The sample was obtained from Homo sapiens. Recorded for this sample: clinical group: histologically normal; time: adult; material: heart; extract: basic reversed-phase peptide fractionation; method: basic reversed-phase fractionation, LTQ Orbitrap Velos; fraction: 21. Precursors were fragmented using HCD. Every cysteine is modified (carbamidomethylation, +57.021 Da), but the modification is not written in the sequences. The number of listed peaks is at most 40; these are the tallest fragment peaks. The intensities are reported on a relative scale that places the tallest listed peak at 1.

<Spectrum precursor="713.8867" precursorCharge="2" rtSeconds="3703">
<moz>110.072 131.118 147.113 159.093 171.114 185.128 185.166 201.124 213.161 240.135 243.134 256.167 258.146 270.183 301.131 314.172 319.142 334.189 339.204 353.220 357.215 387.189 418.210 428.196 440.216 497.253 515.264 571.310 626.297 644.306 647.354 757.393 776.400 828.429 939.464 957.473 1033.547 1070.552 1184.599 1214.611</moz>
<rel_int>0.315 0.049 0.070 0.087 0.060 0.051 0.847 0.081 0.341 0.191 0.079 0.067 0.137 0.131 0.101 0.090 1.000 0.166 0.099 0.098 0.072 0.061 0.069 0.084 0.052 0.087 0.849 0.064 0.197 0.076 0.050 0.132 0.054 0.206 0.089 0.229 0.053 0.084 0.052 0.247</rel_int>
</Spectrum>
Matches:
1) VLGSLEALEPVHY - 99%
Modifications: none; Monoisotopic mass: 1425.7504 Da; Precursor error: +5.9 ppm; Bonds covered: 10 of 12; Taxon: Homo sapiens; Precursor neutral mass: 1425.759 Da
Assigned peaks:
| m/z | ion |
|---|---|
| 110.072 | immonium H |
| 171.114 | LG internal |
| 185.128 | AL internal |
| 185.166 | a2 |
| 201.124 | SL internal |
| 213.161 | b2 |
| 240.135 | LGS-H2O internal |
| 243.134 | LE internal |
| 258.146 | LGS internal |
| 270.183 | b3 |
| 301.131 | y2-H2O |
| 314.172 | LEA internal |
| 319.142 | y2 |
| 334.189 | PVH internal |
| 339.204 | b4-H2O |
| 357.215 | b4 |
| 387.189 | GSLE internal |
| 418.210 | y3 |
| 497.253 | y4-H2O |
| 515.264 | y4 |
| 626.297 | y5-H2O |
| 644.306 | y5 |
| 757.393 | y6 |
| 828.429 | y7 |
| 939.464 | y8-H2O |
| 957.473 | y8 |
| 1070.552 | y9 |
| 1214.611 | y11 |